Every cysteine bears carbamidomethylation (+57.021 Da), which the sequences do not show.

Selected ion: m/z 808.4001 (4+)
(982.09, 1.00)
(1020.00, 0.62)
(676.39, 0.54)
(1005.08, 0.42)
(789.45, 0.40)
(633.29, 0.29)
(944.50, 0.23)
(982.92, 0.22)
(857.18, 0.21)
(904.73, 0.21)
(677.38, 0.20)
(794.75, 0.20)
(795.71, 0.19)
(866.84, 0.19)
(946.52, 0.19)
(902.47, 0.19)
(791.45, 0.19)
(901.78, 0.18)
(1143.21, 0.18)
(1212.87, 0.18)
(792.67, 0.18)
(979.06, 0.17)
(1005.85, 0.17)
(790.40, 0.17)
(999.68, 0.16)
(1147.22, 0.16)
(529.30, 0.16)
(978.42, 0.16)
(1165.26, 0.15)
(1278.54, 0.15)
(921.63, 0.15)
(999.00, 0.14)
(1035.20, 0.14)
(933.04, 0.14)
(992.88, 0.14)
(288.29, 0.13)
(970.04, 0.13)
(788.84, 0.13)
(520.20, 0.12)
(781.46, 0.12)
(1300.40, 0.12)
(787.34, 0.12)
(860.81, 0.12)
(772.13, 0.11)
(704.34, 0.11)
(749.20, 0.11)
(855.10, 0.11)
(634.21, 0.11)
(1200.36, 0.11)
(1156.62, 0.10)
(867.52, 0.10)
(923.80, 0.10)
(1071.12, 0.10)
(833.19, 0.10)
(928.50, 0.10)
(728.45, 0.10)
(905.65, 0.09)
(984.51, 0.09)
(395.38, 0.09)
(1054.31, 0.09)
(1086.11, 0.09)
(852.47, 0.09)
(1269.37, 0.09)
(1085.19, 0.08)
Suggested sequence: AFDDAIAELDTLNEESYKDSTLIM[+15.9949]QLLR
Chance of being right: 0.99
Mods: oxidation on M24 | Precursor mass error: +0.4 ppm | Bonds covered: 14 of 27 | Neutral mass: 3229.571 Da | Stretches of unproven order: A1-A5, E8-L9, D10-T11, E15-D19, S20-T21, Q25-L26, L27-R28
Marked peaks: 676.39 = y5, 789.45 = y6, 633.29 = b6, 857.18 = y14^2, 677.38 = y5 iso1, 946.52 = b9, 902.47 = y7, 1143.21 = y19^2, 790.40 = y6 iso1, 529.30 = y4, 978.42 = y16^2, 1165.26 = b21^2, 921.63 = y15^2, 1035.20 = y17^2, 288.29 = y2, 520.20 = b5, 704.34 = b7, 634.21 = b6 iso1, 1071.12 = b19^2, 928.50 = b9-H2O or y24^3, 395.38 = y6^2

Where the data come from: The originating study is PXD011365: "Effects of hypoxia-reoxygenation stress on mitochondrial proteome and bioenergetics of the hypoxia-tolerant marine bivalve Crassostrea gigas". The analysed material came from Magallana gigas. Peptides were produced with trypsin as the protease. The fragment scans are low resolution (about ±0.5 m/z).